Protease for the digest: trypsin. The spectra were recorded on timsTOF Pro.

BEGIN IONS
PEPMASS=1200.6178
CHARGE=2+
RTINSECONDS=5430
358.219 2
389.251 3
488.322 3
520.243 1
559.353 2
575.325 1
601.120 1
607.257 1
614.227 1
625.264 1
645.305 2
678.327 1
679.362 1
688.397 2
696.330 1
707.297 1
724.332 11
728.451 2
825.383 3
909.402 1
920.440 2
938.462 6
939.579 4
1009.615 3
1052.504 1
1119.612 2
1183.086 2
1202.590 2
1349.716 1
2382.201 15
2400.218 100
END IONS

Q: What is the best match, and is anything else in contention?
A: YADQFVTLNTQNGFLEAVTLR - confident, 99%

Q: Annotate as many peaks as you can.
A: 389.251 -> y3, 488.322 -> y4, 559.353 -> y5, 688.397 -> y6, 1119.612 -> y10, 625.264 -> b5, 724.332 -> b6, 825.383 -> b7, 938.462 -> b8, 1052.504 -> b9, 607.257 -> b5-H2O, 707.297 -> b6-NH3, 920.440 -> b8-H2O, 2400.218 -> precursor